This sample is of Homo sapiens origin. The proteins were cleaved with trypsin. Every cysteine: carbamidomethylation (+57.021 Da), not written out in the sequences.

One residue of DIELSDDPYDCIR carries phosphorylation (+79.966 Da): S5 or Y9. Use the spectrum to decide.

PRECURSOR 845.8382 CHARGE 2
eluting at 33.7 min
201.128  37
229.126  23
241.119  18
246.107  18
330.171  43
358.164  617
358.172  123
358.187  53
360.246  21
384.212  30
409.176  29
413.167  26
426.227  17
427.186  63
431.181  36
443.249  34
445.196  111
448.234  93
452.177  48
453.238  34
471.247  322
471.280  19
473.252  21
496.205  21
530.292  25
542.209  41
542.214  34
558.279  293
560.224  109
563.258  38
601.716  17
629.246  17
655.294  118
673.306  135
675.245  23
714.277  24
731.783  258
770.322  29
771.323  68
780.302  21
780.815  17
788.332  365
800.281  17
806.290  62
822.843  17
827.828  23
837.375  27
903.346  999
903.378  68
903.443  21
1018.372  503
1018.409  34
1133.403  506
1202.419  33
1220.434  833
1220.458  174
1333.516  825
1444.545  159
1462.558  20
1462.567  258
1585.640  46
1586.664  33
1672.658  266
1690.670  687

Supporting ion data: y6 at 903.346, y7 at 1018.372 and y8 at 1133.403. Fit: Y9, not S5. The site turns out to be Y9: DIELSDDPY(ph)DCIR.

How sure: 99%
Annotated peaks:
448.234  y3
563.258  y4
806.290  y5
903.346  y6
452.177  y6++
1018.372  y7
1133.403  y8
1220.434  y9
1333.516  y10
1462.558  y11
731.783  y11++
358.164  b3
471.247  b4
558.279  b5
673.306  b6
788.332  b7
1202.419  y9-H2O
601.716  y9-H2O++
1444.545  y11-H2O
453.238  b4-H2O
655.294  b6-H2O
770.322  b7-H2O
330.171  a3
443.249  a4
1690.670  p
431.181  internal LSDD
445.196  internal ELSD